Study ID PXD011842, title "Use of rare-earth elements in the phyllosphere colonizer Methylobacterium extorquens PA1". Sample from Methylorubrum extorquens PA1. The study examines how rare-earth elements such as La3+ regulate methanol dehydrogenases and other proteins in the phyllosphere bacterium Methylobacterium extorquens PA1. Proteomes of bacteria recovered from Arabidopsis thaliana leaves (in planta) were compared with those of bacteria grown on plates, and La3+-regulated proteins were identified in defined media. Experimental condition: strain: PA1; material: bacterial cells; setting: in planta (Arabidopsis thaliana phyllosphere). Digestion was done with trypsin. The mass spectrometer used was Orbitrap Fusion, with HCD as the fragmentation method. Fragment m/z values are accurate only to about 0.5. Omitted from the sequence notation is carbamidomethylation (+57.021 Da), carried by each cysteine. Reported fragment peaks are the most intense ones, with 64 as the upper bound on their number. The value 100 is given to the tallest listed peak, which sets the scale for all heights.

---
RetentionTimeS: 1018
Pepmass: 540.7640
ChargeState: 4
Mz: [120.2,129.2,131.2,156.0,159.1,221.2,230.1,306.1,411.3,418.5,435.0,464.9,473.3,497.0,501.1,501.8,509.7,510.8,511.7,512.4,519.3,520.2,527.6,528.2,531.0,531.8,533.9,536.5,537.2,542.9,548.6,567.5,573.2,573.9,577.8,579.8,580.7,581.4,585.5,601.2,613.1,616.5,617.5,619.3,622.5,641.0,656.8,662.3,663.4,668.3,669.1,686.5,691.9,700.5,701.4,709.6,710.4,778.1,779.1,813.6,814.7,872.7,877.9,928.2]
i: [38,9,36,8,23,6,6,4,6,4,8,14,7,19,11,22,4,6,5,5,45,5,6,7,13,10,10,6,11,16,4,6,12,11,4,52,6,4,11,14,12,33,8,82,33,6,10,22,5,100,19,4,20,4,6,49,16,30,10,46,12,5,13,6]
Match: SAFTQAHGEAPRPNRPGTEH
Posterior probability: 99%
Formula: C91H138N32O30
Theoretical neutral mass: 2159.0257 Da
Precursor error: +0.6 ppm
Cleavages seen: 10 of 19
Precursor neutral mass: 2159.027 Da
Peak assignments: 120.2 -> immonium F, 131.2 -> a2, 156.0 -> y1, 159.1 -> b2, 306.1 -> b3, 501.1 -> b10++, 519.3 -> y14+++, 542.9 -> y15+++, 585.5 -> y16+++, 616.5 -> y11++, 619.3 -> y17+++, 668.3 -> y18+++, 691.9 -> y19+++, 709.6 -> y13++, 778.1 -> y14++, 813.6 -> y15++, 877.9 -> y16++, 928.2 -> y17++